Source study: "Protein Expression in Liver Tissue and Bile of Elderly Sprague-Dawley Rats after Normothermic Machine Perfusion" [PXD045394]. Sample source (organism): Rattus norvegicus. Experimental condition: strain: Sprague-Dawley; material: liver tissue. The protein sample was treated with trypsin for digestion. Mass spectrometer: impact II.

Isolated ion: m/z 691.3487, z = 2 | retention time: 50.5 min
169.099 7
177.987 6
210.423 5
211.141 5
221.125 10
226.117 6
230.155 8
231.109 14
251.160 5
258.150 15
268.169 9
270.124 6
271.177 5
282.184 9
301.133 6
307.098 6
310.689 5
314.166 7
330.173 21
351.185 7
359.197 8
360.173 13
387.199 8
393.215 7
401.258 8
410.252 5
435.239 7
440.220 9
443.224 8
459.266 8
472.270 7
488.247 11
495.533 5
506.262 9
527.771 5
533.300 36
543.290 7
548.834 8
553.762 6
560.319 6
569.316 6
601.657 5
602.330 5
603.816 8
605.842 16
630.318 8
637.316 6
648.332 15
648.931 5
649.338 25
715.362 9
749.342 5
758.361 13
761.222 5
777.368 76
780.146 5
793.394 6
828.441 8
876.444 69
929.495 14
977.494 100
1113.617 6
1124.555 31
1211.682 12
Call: SAVFTVEN[+0.9840]GSTIR 99%
Mods: deamidation on N8 | Calculated mass: 1380.6885 Da | Precursor error: -4.1 ppm | Cleavages seen: 6 of 12 | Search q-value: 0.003 | Source protein: Kynurenine/alpha-aminoadipate aminotransferase, mitochondrial (Aadat, Q64602) | Taxon: Rattus norvegicus | Order not fixed by the main ion series: S1-V3, G9-R13
Ions assigned:
258.150,b3
271.177,y2-NH3
387.199,b4-H2O
488.247,b5-H2O
506.262,b5
533.300,y5
603.816,y11-NH3++
630.318,y6-H2O
648.332,y6
777.368,y7
876.444,y8
977.494,y9
1124.555,y10